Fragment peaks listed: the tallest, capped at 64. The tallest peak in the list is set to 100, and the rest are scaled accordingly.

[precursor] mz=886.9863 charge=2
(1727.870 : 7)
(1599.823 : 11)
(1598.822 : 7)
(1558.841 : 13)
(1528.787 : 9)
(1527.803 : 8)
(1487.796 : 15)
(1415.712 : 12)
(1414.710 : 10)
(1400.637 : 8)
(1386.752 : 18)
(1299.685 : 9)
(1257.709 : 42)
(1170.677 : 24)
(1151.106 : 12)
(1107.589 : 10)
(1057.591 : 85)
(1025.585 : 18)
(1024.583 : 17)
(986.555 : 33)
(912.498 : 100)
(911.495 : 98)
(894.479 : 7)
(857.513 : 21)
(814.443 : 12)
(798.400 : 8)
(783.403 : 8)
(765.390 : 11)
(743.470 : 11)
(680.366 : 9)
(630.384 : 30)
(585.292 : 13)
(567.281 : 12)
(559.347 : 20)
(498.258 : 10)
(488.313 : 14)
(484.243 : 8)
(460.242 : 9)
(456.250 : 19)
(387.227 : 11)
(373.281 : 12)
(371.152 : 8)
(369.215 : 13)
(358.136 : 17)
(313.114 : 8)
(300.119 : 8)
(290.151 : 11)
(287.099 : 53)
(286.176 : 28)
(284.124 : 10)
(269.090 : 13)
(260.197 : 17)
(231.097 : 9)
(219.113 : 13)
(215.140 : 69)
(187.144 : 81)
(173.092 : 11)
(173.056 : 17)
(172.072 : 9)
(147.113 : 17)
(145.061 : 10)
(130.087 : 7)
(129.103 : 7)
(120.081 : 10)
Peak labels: 129.103 -> y1-H2O+, 130.087 -> y1-NH3+, 147.113 -> y1+, 173.092 -> int AT, 187.144 -> a2+, 215.140 -> b2+, 231.097 -> int TE, 260.197 -> y2+, 286.176 -> b3+, 369.215 -> b4-H2O+, 373.281 -> y3+, 387.227 -> b4+, 488.313 -> y4+, 498.258 -> b5-H2O+, 559.347 -> y5+, 585.292 -> b6-H2O+, 630.384 -> y6+, 743.470 -> y7+, 857.513 -> y8+, 986.555 -> y9+, 1057.591 -> y10+, 1170.677 -> y11+, 1257.709 -> y12+, 1386.752 -> y13+, 1487.796 -> y14+, 1558.841 -> y15+
Best match: TLATESIAENIAADILK (99%)
PTMs: none
Elemental formula: C77H133N19O28
Mass error: +0.7 ppm
Matched intensity: 50%
Bond coverage: 15 of 16
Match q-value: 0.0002
Order taken from the database: T1-L2

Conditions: A survey of the proteomes of about 100 taxonomically diverse organisms from all kingdoms of life (bacteria, archaea, protists, fungi, plants, animals), measured with one standardized workflow using a microstructured chromatography column. Eukaryotic digests were split into 8 high-pH reversed-phase fractions, while prokaryotes were measured as single runs. The data are used to compare proteome composition across species and to train peptide property prediction. The peptides come from proteins digested with trypsin. Data were collected with HCD fragmentation on Q Exactive.